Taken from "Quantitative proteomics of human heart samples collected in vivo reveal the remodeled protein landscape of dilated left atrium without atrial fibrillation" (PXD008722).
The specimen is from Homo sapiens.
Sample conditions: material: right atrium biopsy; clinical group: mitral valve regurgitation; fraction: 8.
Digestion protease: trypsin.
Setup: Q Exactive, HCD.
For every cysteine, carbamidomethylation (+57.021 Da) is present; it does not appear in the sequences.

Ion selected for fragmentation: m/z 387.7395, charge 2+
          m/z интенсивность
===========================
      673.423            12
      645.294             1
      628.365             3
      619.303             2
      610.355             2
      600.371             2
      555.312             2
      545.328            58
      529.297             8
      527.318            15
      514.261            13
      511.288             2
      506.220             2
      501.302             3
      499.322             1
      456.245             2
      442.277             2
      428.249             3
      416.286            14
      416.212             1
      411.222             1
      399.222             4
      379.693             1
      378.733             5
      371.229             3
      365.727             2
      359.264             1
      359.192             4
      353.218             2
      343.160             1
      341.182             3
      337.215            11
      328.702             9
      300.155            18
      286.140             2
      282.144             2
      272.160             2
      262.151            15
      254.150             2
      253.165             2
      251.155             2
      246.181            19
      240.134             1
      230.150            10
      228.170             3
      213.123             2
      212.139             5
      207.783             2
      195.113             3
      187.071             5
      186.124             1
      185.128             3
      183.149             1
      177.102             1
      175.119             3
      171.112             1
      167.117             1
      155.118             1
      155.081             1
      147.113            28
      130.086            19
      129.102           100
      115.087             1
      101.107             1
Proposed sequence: TKEGIVK
Confidence: highly likely
Precursor mass error: -0.3 ppm | Explained intensity: 82% | Neutral mass: 773.464 Da
Ion assignments:
101.107,Imm-K
129.102,y1-H2O
130.086,y1-NH3
147.113,y1
171.112,int. GI
187.071,int. EG
212.139,b2-H2O
213.123,b2-NH3
228.170,y2-H2O
230.150,b2
246.181,y2
282.144,int. EGI-H2O
300.155,int. EGI
328.702,y6-NH3²⁺
337.215,y6²⁺
341.182,b3-H2O
359.192,b3
359.264,y3
378.733,parent-H2O²⁺
399.222,int. EGIV
416.212,b4
416.286,y4
428.249,int. KEGI
501.302,a5
511.288,b5-H2O
527.318,y5-H2O
529.297,b5
545.328,y5
600.371,a6
610.355,b6-H2O
628.365,b6
673.423,y6